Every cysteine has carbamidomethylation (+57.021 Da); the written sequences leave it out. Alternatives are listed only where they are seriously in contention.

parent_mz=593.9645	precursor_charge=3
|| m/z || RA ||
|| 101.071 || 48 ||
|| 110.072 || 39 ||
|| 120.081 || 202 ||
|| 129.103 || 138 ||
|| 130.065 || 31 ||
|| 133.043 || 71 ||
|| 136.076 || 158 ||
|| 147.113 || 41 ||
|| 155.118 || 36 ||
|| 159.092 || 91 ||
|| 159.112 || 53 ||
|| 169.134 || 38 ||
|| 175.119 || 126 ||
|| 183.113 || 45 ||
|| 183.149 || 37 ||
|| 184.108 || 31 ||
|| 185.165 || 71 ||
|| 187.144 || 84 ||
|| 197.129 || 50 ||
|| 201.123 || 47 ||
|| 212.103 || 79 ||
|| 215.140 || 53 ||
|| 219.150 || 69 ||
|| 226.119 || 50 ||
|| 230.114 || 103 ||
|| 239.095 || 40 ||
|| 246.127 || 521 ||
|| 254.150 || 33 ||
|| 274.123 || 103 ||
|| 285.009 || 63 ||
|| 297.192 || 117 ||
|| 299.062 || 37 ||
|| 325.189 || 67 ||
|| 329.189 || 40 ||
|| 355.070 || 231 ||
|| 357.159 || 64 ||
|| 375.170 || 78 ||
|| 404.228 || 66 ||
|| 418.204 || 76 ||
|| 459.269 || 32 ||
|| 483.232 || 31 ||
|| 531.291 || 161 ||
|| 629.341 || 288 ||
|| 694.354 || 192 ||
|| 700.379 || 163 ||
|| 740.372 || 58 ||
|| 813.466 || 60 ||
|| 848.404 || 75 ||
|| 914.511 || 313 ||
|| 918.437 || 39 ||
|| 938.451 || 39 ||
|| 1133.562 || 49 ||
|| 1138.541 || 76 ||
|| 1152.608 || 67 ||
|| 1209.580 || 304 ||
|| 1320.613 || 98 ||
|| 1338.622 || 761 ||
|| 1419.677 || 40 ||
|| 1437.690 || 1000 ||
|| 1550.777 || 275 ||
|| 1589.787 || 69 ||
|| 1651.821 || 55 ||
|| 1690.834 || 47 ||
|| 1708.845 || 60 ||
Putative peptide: AGTLVEACISGFENRR, 0.99
Molecular formula: C74H122N24O25S; From protein: Ubiquitin carboxyl-terminal hydrolase, putative (Tb06.5F5.130, Q583R5); Location: 238-253; Species: Trypanosoma brucei; Measured neutral mass: 1778.872 Da; Order not shown by the fragments: C8-R15
Fragment matches:
m/z 101.071: a2+
m/z 120.081: imm. F
m/z 133.043: imm. C(cam)
m/z 175.119: y1+
m/z 183.113: IS-H2O internal
m/z 187.144: TL-CO internal
m/z 197.129: TL-H2O internal
m/z 201.123: IS internal
m/z 212.103: b3-H2O+
m/z 215.140: TL internal
m/z 230.114: b3+
m/z 246.127: CI-CO internal
m/z 274.123: CI internal
m/z 325.189: b4-H2O+
m/z 848.404: y7-NH3+
m/z 1138.541: y9+
m/z 1209.580: y10+
m/z 1320.613: y11-H2O+
m/z 1338.622: y11+
m/z 1419.677: y12-H2O+
m/z 1437.690: y12+
m/z 1550.777: y13+
m/z 1651.821: y14+
m/z 1690.834: y15-H2O+
m/z 1708.845: y15+

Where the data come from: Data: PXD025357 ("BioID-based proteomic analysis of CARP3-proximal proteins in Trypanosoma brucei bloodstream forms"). The sample is from Trypanosoma brucei. Conditions of this sample: material: cells; time: bloodstream form. The protease here was trypsin. Tandem mass spectra were obtained on Q Exactive. These are deconvoluted peaks, so an ion of higher charge, the precursor included, can appear at its 1+ m/z.